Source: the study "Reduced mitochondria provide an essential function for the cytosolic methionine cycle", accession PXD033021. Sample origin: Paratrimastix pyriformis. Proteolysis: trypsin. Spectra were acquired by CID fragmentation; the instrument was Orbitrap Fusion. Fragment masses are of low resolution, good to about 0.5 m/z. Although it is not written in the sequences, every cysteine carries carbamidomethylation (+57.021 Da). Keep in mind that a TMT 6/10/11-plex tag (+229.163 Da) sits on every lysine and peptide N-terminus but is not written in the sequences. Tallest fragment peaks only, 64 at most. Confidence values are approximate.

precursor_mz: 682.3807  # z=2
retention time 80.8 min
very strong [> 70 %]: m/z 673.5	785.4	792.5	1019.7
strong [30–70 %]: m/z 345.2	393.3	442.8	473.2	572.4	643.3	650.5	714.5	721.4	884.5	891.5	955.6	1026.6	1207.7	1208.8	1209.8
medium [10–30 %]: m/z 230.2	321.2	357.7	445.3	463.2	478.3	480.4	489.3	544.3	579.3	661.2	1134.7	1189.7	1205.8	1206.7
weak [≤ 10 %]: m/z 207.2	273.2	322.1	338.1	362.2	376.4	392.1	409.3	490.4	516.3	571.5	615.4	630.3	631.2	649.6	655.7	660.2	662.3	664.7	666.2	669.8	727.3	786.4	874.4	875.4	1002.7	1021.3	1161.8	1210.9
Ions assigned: 338.1 y2 +YR | 409.3 y3 +A | 480.4 y4 +A | 579.3 y5 +V | 650.5 y6 +A | 721.4 y7 +A | 792.5 y8 +A | 891.5 y9 +V | 1019.7 y10 +Q | 345.2 b1 +D | 473.2 b2 +Q | 572.4 b3 +V | 643.3 b4 +A | 714.5 b5 +A | 785.4 b6 +A | 884.5 b7 +V | 955.6 b8 +A | 1026.6 b9 +A | 1189.7 b10 +Y | 321.2 y2-NH3 | 392.1 y3-NH3 | 1002.7 y10-NH3 | 445.3 a2 | 544.3 a3 | 615.4 a4 | 673.5 precursor-H2O++ | 786.4 b6 isotope
Best hit: DQVAAAVAAYR
Conf.: very strong
Other possibilities: none
Chemical formula: C57[13C]4H99N16[15N]O18; Backbone bonds with an ion: 10 of 10; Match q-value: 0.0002; Protein: Importin beta-2 subunit family protein (PAPYR_370, A0ABQ8UVJ9); Residues: 1189-1199; Protein's organism: Paratrimastix pyriformis